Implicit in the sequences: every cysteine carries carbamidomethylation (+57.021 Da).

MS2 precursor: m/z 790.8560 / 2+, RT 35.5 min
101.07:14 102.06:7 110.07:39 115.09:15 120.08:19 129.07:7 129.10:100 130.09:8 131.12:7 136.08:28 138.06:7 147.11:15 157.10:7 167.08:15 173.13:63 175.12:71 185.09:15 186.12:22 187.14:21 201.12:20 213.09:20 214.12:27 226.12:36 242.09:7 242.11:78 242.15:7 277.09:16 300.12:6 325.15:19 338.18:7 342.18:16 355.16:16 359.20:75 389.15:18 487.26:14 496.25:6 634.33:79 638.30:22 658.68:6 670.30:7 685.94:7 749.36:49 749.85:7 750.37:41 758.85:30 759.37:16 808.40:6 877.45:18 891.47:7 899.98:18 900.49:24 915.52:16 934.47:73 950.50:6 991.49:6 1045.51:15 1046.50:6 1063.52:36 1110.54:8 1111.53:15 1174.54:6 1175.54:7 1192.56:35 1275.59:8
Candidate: [Carbamyl]-N[Deamidated]VMEEGKDFQPSR
How sure: 0.99
Protein: Coatomer subunit beta' (COPB2, P35606)
Residues: 834-846
Measured neutral mass: 1579.697 Da
Stretches of unproven order: N1-M3, P11-S12
Fragment assignments: y_5 = 634.33, y_3 = 359.20, y_8 = 934.47, y_1 = 175.12, y_6 = 749.36, y_9 = 1063.52, y_10 = 1192.56, imm. F = 120.08, b_3 = 389.15, y_7 = 877.45, y_3-NH3 = 342.18, y_9-H2O = 1045.51, imm. Q = 101.07, y_4 = 487.26, imm. E = 102.06, y_10-NH3 = 1175.54, y_10-H2O = 1174.54, y_9-NH3 = 1046.50

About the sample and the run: Sample: Homo sapiens. Sample conditions: material: primary fibroblasts; treatment: interleukin 1-beta; extract: cytoplasmic fraction; method: Q Exactive, data-dependent, label-free. Proteins were digested with trypsin. Peptides were fragmented with HCD.